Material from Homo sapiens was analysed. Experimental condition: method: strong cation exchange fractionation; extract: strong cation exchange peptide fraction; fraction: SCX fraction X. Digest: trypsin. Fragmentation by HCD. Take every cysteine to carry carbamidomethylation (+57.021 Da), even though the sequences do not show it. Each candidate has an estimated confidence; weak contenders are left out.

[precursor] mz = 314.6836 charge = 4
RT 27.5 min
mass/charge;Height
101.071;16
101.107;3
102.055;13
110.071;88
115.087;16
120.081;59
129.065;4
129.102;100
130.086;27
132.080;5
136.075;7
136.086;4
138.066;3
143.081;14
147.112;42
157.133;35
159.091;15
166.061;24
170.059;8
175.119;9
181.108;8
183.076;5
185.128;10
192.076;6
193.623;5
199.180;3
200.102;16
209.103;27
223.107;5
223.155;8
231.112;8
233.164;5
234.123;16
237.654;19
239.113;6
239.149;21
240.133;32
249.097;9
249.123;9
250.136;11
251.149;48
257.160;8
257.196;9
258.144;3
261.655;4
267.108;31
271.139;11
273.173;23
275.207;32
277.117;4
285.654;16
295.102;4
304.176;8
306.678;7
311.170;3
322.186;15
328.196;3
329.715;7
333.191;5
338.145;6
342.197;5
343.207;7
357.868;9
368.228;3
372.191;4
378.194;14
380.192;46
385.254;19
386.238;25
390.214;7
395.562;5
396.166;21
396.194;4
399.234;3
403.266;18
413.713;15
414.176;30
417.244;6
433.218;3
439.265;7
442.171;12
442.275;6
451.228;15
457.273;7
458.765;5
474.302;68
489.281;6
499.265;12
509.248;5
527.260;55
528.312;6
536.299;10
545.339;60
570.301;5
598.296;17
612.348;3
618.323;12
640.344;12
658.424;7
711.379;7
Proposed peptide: AIHEFLAAQKK, high, 99%
Neutral mass: 1254.705 Da; Order not shown by the fragments: none
Annotation: y1 at 147.112 | y2 at 275.207 | y3 at 403.266 | y4 at 474.302 | y4²⁺ at 237.654 | y5 at 545.339 | y5²⁺ at 273.173 | y6 at 658.424 | y6²⁺ at 329.715 | y9²⁺ at 536.299 | y9³⁺ at 357.868 | y10³⁺ at 395.562 | b2 at 185.128 | b3 at 322.186 | b4 at 451.228 | b5 at 598.296 | b6 at 711.379 | y1-H2O at 129.102 | y1-NH3 at 130.086 | y2-H2O at 257.196 | y3-H2O at 385.254 | y3-NH3 at 386.238 | y3-NH3²⁺ at 193.623 | y4-NH3 at 457.273 | y5-NH3 at 528.312 | y8-H2O²⁺ at 458.765 | b3-H2O at 304.176 | b4-H2O at 433.218 | a2 at 157.133 | a5 at 570.301 | int. AA-CO at 115.087 | int. AA at 143.081 | int. AQ at 200.102 | int. IH-CO at 223.155 | int. HE-CO at 239.113 | int. HE-H2O at 249.097 | int. EF-CO at 249.123 | int. IH at 251.149 | int. QK at 257.160 | int. HE at 267.108 | int. AAQ at 271.139 | int. EF at 277.117 | int. AQK at 328.196 | int. IHE at 380.192 | int. HEF-H2O at 396.166 | int. AAQK at 399.234 | int. HEF at 414.176 | int. IHEF at 527.260 | Q immonium at 101.071 | K immonium at 101.107 | E immonium at 102.055 | H immonium at 110.071 | F immonium at 120.081